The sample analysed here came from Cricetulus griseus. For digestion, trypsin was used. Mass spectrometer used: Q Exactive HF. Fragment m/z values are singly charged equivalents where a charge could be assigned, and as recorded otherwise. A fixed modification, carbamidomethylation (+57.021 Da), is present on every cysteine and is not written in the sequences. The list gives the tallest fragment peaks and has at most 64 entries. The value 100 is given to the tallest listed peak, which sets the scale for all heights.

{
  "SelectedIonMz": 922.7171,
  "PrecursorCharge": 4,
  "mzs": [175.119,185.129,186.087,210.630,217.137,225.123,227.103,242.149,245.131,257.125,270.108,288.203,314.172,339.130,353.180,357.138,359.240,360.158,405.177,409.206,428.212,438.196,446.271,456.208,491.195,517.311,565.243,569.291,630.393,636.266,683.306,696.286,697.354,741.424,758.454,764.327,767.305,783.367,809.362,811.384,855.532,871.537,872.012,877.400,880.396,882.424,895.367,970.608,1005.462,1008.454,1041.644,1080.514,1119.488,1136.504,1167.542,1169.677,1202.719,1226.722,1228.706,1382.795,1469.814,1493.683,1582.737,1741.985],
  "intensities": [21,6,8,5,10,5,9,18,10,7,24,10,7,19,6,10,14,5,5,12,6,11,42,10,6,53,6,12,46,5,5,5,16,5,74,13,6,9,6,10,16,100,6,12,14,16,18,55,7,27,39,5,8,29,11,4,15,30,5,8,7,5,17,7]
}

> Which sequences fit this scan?
MLMDFEQLQPGDSVIQNASNSGVGQAVIQIASALR
Conf.: 0.99

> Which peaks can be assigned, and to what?
175.119,y1
185.129,internal-IA
186.087,internal-NA
217.137,a2
242.149,internal-QL
245.131,b2
257.125,internal-GQA
270.108,internal-PGD
288.203,y2
357.138,internal-PGDS
359.240,y3
360.158,internal-LMD
405.177,internal-FEQ
446.271,y4
456.208,internal-PGDSV
491.195,b4
517.311,y5
569.291,internal-PGDSVI
630.393,y6
741.424,y7-NH3
758.454,y7
767.305,b6
871.537,y8
895.367,b7
970.608,y9
1008.454,b8
1041.644,y10
1119.488,b9-NH3
1136.504,b9
1226.722,y12
1382.795,y14

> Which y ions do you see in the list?
y1, y2, y3, y4, y5, y6, y7, y8, y9, y10, y12 and y14.

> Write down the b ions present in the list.
b2, b4, b6, b7, b8 and b9.

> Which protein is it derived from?
Enoyl-[acyl-carrier-protein] reductase, mitochondrial (Mecr, G3H1X7), residues 174 to 208.